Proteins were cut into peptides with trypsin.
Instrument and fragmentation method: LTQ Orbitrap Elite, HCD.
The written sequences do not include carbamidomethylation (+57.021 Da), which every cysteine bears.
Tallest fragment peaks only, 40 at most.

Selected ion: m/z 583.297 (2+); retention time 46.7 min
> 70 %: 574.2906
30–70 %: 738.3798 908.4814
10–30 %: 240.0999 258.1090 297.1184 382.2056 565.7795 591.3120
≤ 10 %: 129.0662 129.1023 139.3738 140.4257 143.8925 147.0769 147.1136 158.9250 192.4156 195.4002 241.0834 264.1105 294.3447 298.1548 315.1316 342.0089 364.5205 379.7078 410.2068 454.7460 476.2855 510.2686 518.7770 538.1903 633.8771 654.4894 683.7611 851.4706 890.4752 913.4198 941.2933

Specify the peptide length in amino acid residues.
Its length is 10 residues.

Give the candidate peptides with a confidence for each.
EQGLFDSNKK (99%)

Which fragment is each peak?
y1-H2O+ at 129.1023; y1+ at 147.1136; b2-H2O+ at 240.0999; b2-NH3+ at 241.0834; b2+ at 258.1090; b3-H2O+ at 297.1184; b3+ at 315.1316; b4-H2O+ at 410.2068; y8++ at 454.7460; y4+ at 476.2855; y9-NH3++ at 510.2686; y9++ at 518.7770; p-H2O++ at 574.2906; y5+ at 591.3120; y6+ at 738.3798; y7+ at 851.4706; y8-H2O+ at 890.4752; y8+ at 908.4814

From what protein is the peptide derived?
Protein FMP16, mitochondrial (FMP16, Q12497), residues 44 to 53.

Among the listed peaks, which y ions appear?
y1, y4, y5, y6, y7, y8 and y9.

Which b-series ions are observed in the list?
b2 and b3.

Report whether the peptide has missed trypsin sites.
1 found, after K9.